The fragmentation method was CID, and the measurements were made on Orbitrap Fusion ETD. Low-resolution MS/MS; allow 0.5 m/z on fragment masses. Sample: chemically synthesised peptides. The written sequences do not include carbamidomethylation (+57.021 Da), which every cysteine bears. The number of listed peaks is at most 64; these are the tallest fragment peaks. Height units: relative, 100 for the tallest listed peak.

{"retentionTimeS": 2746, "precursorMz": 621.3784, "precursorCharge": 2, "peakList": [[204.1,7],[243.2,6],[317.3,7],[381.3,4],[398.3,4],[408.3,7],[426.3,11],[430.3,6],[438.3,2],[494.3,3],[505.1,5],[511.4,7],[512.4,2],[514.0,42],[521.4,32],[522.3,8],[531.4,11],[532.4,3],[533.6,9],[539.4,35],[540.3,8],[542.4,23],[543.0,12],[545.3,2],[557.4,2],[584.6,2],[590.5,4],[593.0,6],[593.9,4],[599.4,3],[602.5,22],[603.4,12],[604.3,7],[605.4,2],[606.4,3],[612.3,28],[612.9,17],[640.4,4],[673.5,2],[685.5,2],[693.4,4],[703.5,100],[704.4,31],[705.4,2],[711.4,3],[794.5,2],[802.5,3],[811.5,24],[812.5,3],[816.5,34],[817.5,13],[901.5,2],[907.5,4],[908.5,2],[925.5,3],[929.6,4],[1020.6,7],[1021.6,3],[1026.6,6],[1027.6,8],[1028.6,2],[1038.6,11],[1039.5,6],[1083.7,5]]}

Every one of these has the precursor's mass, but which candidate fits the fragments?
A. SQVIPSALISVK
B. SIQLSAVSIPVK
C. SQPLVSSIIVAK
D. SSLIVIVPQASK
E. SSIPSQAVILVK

SQPLVSSIIVAK (C).

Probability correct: 98%
Assignments: {"y3": 317.3, "y4": 430.3, "y8": 816.5, "y9": 929.6, "y10": 1026.6, "y10^2+": 514.0, "b4": 426.3, "b9": 925.5, "b4-H2O": 408.3, "b8-H2O": 794.5, "b9-H2O": 907.5, "a4": 398.3, "y8 isotope": 817.5}